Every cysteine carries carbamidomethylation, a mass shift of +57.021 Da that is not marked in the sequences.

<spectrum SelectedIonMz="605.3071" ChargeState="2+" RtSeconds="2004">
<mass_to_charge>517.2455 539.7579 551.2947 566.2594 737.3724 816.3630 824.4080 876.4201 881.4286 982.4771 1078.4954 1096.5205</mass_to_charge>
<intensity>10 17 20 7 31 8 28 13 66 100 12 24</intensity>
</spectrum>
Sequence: LNTGSWNVYR - almost certain
Formula: C54H80N16O16 | Theoretical neutral mass: 1208.5938 Da | Precursor error: +4.8 ppm | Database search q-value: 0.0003 | Protein: Long chain acyl-CoA synthetase 6, peroxisomal (LACS6, Q8LPS1)
Peaks accounted for: 982.4771 -> y(8), 881.4286 -> y(7), 737.3724 -> y(5), 824.4080 -> y(6), 1096.5205 -> y(9), 551.2947 -> y(4), 539.7579 -> y(9)-H2O^2+

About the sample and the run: Taxonomy: Arabidopsis thaliana. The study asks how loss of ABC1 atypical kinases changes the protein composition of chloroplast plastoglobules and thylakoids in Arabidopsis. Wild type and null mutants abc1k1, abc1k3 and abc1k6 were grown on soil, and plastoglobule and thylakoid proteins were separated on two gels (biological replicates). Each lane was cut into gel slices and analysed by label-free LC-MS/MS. Sample conditions: strain: Col-0; time: 2.5 weeks growth; medium: soil, 16 hour photoperiod. Cleavage enzyme: trypsin. Data were collected on Q Exactive.